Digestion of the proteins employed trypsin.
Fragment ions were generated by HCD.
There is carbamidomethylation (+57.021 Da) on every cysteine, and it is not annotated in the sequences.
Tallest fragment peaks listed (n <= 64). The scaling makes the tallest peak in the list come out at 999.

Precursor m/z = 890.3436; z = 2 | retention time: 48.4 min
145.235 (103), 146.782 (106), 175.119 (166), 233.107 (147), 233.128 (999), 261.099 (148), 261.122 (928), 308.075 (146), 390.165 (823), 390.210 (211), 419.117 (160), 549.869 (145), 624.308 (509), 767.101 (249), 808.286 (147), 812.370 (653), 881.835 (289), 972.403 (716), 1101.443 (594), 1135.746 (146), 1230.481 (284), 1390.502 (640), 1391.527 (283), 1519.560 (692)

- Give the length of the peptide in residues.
  The peptide has 14 residues.

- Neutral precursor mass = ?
  1778.673 Da, which is the difference m/z − 1.00728 multiplied by 2.

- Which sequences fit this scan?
  PYECEECGMSFSQR
Probability: 99%

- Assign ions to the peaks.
  y1 = 175.119; a2 = 233.128; b2 = 261.122; b3 = 390.165; y3 = 390.210; y5 = 624.308; b6 = 808.286; y7 = 812.370; prec-NH3(2+) = 881.835; y8 = 972.403; y9 = 1101.443; y10 = 1230.481; y12 = 1519.560

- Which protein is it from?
  Zinc finger protein 239 (ZNF239, Q16600), residues 318 to 331.

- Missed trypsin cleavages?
  It has none.

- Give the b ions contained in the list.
  b2, b3 and b6.